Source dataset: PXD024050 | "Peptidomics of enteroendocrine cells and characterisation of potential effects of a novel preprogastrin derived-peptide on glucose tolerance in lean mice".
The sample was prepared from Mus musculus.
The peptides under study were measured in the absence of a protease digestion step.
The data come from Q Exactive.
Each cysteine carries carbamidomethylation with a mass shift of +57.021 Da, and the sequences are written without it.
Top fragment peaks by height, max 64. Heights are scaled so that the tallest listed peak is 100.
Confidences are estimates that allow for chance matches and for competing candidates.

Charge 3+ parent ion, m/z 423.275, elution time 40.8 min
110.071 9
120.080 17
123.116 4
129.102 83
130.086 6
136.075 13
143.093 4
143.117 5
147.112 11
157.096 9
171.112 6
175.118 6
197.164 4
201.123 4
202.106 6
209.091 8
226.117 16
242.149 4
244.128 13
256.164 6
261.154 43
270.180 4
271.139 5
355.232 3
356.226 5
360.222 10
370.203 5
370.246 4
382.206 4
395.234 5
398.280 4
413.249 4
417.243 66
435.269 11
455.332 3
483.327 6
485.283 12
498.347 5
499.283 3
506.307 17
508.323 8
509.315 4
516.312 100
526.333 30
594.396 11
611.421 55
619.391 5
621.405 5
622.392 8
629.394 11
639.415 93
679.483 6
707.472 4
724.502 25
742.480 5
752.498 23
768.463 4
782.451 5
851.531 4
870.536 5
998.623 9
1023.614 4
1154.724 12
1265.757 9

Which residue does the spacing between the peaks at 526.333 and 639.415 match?
The difference is 113.082, which corresponds to leucine or isoleucine (L/I), residue mass 113.084.

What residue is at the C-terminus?
K, that is, lysine.

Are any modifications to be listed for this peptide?
Nope.

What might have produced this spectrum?
LGVKQLIVGVNK [very high]

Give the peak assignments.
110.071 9 ?
120.080 17 ?
123.116 4 ?
129.102 83 y1-H2O
130.086 6 y1-NH3
136.075 13 ?
143.093 4 ?
143.117 5 a2
147.112 11 y1
157.096 9 int. GV
171.112 6 b2
175.118 6 ?
197.164 4 ?
201.123 4 ?
202.106 6 ?
209.091 8 ?
226.117 16 ?
242.149 4 int. QL
244.128 13 y2-NH3
256.164 6 int. VGV
261.154 43 y2
270.180 4 b3
271.139 5 int. GVN
355.232 3 int. QLI
356.226 5 int. VKQ
360.222 10 y3
370.203 5 ?
370.246 4 int. KQL
382.206 4 ?
395.234 5 ?
398.280 4 ?
413.249 4 int. GVKQ
417.243 66 y4
435.269 11 ?
455.332 3 ?
483.327 6 int. KQLI
485.283 12 ?
498.347 5 ?
499.283 3 y5-NH3
506.307 17 ?
508.323 8 b5-H2O
509.315 4 ?
516.312 100 y5
526.333 30 b5
594.396 11 ?
611.421 55 a6
619.391 5 ?
621.405 5 b6-H2O
622.392 8 b6-NH3
629.394 11 y6
639.415 93 b6
679.483 6 ?
707.472 4 ?
724.502 25 a7
742.480 5 y7
752.498 23 b7
768.463 4 ?
782.451 5 ?
851.531 4 ?
870.536 5 y8
998.623 9 y9
1023.614 4 ?
1154.724 12 y11
1265.757 9 ?

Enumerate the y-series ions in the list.
y1, y2, y3, y4, y5, y6, y7, y8, y9 and y11.

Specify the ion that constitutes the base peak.
The signal at m/z 516.312 corresponds to y5, namely the last 5 residues (VGVNK), charge 1+.

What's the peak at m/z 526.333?
At m/z 526.333 the ion is b5, which denotes the first 5 residues (LGVKQ), charge 1+.

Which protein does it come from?
Elongation factor 1-alpha 1 (Eef1a1, P10126), residues 143 to 154; it is shared, with other genes numbering 1.